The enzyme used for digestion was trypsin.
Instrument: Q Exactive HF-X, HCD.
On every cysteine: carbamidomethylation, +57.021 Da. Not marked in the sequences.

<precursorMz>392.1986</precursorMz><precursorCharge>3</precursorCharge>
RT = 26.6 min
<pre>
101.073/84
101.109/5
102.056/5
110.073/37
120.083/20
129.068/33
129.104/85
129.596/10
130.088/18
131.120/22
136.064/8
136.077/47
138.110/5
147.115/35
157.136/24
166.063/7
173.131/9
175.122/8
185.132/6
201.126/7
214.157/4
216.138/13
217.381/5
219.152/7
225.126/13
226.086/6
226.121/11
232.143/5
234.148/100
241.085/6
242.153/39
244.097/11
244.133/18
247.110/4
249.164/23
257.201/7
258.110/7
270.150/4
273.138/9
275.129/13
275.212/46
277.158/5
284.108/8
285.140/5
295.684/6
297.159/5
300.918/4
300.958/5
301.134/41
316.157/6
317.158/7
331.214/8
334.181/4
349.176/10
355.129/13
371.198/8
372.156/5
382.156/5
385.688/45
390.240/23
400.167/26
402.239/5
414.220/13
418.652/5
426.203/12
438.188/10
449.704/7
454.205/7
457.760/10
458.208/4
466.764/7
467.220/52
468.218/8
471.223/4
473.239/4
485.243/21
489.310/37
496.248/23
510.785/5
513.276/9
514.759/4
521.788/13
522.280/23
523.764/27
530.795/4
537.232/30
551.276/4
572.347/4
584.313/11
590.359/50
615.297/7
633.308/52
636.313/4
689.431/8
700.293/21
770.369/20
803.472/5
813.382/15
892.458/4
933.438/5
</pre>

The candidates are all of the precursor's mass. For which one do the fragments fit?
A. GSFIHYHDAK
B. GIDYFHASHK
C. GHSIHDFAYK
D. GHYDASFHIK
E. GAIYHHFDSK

GAIYHHFDSK (E). b and y ion matches: 5 for A, 2 for B, 1 for C, 1 for D and 14 for E.

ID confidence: almost certain
Peak assignments: y2 (234.148), y1-H2O (129.104), a2 (101.073), y5 (633.308), y7²⁺ (467.220), imm. Y (136.077), y6²⁺ (385.688), int(YH) (301.134), b3 (242.153), imm. H (110.073), y1 (147.115), b2 (129.068), int(HHFD) (537.232), y8²⁺ (523.764), int(HFD) (400.167), int(AI-CO) (157.136), y4 (496.248), int(IY-CO) (249.164), y6 (770.369), imm. F (120.083), y1-NH3 (130.088), y2-H2O (216.138), int(HH) (275.129), int(IYH) (414.220), y3 (349.176), int(YH-CO) (273.138), y5-H2O (615.297), y5²⁺ (317.158), int(AI) (185.132), imm. K (101.109), int(HF) (285.140), y7 (933.438), int(IY) (277.158), b8²⁺ (471.223), y8-H2O²⁺ (514.759), a3 (214.157)